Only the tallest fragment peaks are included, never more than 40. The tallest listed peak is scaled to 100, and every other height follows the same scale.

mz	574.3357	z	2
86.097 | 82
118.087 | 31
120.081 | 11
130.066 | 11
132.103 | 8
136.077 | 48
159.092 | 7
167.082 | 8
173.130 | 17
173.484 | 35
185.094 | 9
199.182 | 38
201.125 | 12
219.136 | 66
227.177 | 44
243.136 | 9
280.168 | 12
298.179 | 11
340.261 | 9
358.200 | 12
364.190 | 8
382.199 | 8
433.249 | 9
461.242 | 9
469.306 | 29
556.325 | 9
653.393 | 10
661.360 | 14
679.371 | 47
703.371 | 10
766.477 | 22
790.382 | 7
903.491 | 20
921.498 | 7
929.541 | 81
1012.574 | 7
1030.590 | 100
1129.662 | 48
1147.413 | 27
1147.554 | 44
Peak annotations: 118.087 [y1] | 219.136 [y2] | 382.199 [y3] | 679.371 [y6] | 921.498 [y8] | 227.177 [b2] | 340.261 [b3] | 469.306 [b4] | 653.393 [b6] | 766.477 [b7] | 929.541 [b8] | 1030.590 [b9] | 201.125 [y2-H2O] | 364.190 [y3-H2O] | 661.360 [y6-H2O] | 903.491 [y8-H2O] | 1012.574 [b9-H2O] | 199.182 [a2] | 167.082 [int PS-H2O] | 185.094 [int PS] | 243.136 [int LE] | 280.168 [int PSL-H2O] | 298.179 [int PSL] | 461.242 [int PSLY] | 86.097 [imm(L/I)] | 136.077 [imm(Y)]
Plausible peptides:
1. LILEPSLYTV [almost certain, 99%]
Modified residues: none; Theoretical neutral mass: 1146.6536 Da; Mass error: +2.8 ppm; Matched intensity: 74%; Bond coverage: 7 of 9; Protein's organism: Homo sapiens

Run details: Biological source: Homo sapiens. Sample details: run type: fraction series; strain: SK-N-MC expressing HLA-A*02:01; material: cells; health: Ewing sarcoma; treatment: untreated; extract: HLA class I peptides (bb7.2 immunoprecipitation); fraction: 3. The samples were not digested with a protease. Mass spectrometer used: Orbitrap Fusion.